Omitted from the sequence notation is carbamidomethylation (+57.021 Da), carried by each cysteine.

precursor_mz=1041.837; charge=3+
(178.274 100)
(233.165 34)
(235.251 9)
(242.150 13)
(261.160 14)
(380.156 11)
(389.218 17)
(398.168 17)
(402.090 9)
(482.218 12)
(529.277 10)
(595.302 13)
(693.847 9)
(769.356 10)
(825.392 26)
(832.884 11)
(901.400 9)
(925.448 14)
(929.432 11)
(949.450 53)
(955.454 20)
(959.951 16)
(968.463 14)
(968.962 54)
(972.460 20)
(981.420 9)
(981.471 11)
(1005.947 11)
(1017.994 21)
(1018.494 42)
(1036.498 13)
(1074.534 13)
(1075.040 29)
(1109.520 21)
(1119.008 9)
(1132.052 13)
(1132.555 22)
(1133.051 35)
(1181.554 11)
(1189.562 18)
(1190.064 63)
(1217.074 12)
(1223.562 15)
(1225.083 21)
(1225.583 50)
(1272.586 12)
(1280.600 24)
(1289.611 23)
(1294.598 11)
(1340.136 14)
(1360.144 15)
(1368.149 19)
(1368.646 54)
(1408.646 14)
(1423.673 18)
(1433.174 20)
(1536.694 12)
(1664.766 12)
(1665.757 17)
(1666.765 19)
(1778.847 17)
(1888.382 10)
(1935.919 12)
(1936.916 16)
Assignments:
y3	482.218
y4	595.302
y6	825.392
y7	972.460
y8	1109.520
y9	1223.562
y10	1294.598
y11	1408.646
y12	1536.694
y13	1664.766
y13^2+	832.884
y16	1935.919
y16^2+	968.463
y17^2+	1017.994
y18^2+	1074.534
y19^2+	1132.052
y20^2+	1189.562
y21^2+	1225.083
y24^2+	1368.149
b2	261.160
b3	389.218
y16-NH3^2+	959.951
y22-NH3^2+	1280.600
y25-NH3^2+	1423.673
b5-H2O	529.277
a2	233.165
y17^2+ isotope	1018.494
y18^2+ isotope	1075.040
y19^2+ isotope	1132.555
y19^2+ 2nd isotope	1133.051
y21^2+ isotope	1225.583
y24^2+ isotope	1368.646
y13 isotope	1665.757
y13 2nd isotope	1666.765
y16 isotope	1936.916
Best match: FLQGTQADDLVSAIQQNANHFTELFCR
Posterior probability: 99%
Monoisotopic mass: 3122.4880 Da; Bonds covered: 18 of 26; Protein: DNA replication licensing factor MCM7 (MCM7, P38132); Measured neutral mass: 3122.489 Da

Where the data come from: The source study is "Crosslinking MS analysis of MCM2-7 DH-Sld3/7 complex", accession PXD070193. The sample was prepared from Saccharomyces cerevisiae. The sample: run type: fraction series; material: purified MCM2-7 double hexamer-Sld3/Sld7 protein complex; treatment: BS3 crosslinking; dose: 5 mM BS3; extract: tryptic peptides, size exclusion enriched crosslinked peptides; fraction: SEC fraction 7. Proteins were cut into peptides with trypsin. The spectra were recorded on Orbitrap Fusion Lumos.